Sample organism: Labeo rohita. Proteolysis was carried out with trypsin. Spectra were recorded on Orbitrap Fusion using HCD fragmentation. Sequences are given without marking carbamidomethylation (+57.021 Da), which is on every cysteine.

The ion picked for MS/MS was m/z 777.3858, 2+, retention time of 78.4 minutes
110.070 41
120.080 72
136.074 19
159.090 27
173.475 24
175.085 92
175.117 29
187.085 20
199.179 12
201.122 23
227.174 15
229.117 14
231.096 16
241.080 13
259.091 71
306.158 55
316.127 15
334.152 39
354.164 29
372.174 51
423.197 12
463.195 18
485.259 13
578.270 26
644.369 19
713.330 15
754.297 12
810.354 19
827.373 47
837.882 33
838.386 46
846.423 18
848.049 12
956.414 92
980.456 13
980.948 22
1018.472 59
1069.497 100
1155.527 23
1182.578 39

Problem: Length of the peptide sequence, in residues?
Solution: The peptide is 12 residues long.

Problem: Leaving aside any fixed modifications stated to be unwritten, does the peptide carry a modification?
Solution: Negative.

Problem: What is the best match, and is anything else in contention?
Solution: EELLLENFNNYR 0.99

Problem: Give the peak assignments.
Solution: 120.080: Imm-F, 136.074: Imm-Y, 175.117: y1, 199.179: LL-28 internal, 227.174: LL internal, 231.096: a2, 241.080: b2-18, 259.091: b2, 354.164: b3-18, 372.174: b3, 485.259: b4, 713.330: y5, 810.354: y6-17, 827.373: y6, 956.414: y7, 1069.497: y8, 1182.578: y9
Probable co-eluting peptide: FWEVISDEHGIDPTGTYHGDSDLQLDR (4+), giving 334.152: b2, 463.195: b3, 644.369: y5, 846.423: y7, 1018.472: y9, 1155.527: y10